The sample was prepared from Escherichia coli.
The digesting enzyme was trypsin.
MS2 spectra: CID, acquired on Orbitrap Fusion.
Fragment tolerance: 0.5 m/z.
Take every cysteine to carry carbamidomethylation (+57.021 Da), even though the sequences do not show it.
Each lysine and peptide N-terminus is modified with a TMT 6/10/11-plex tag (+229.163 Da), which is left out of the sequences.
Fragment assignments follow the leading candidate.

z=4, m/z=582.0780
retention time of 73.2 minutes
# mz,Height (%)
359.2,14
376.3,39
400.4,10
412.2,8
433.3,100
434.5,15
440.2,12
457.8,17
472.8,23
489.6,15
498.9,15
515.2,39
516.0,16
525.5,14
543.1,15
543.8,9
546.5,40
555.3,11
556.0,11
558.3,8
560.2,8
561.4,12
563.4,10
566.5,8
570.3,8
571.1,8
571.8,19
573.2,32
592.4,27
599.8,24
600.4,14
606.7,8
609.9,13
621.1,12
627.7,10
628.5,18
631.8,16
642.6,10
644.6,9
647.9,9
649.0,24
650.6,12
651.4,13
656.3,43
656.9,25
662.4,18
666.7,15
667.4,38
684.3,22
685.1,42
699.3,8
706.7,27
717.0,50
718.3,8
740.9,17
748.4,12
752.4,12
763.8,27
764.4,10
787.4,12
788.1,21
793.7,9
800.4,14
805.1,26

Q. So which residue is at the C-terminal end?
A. K = lysine.

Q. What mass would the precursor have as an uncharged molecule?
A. 2324.283 Da, where the mass equals 4 times (m/z − 1.00728).

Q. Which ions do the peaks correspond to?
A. 376.3 is y1 +K, 433.3 is y2 +G, 592.4 is y8^2+, 649.0 is y9^2+ +L, 561.4 is b3 +FAL, 662.4 is b4 +T, 400.4 is b5^2+ +H, 515.2 is b7^2+ +DD, 571.8 is b8^2+ +L, 740.9 is b11^2+ +PQL, 805.1 is b12^2+ +Q, 699.3 is y4-H2O

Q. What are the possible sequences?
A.
#1 FALTHDDLPQLQHFGK, 0.99

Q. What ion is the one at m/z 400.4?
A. At m/z 400.4: b5^2+, corresponding to the first 5 residues (FALTH), charge 2+.